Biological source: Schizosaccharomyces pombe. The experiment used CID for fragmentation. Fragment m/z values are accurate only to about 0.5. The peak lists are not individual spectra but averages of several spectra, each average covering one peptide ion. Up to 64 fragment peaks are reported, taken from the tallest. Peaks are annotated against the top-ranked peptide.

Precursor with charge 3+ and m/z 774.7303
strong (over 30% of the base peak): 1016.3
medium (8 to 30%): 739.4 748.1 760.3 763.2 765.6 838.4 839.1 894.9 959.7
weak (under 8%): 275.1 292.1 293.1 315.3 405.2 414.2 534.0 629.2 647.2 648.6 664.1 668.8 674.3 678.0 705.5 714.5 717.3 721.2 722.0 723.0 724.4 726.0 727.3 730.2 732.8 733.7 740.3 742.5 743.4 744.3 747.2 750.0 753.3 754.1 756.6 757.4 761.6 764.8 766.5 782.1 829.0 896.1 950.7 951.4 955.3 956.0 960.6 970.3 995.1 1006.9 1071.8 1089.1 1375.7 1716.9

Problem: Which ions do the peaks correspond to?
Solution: 1016.3 is y18^2+; 959.7 is y17^2+; 894.9 is y16^2+; 838.4 is y15^2+; 760.3 is b6; 292.1 is b2; 955.3 is b16^2+; 782.1 is y14^2+; 733.7 is y13^2+; 414.2 is y4; 742.5 is b6-18; 405.2 is b3; 647.2 is b5; 1006.9 is y18-18^2+

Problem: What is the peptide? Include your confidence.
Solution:
1) YQLEILPETGHFVHEDVPAK, secure, 98%

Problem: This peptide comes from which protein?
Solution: Protein phosphatase methylesterase 1 (ppe1, Q9P7D2), residues 294 to 313.

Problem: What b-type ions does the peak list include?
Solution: b2, b3, b5, b6 and b16.

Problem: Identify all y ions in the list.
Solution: y4, y13, y14, y15, y16, y17 and y18.

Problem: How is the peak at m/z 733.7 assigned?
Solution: The identity of the m/z 733.7 peak is y13^2+: the last 13 residues (ETGHFVHEDVPAK), charge 2+.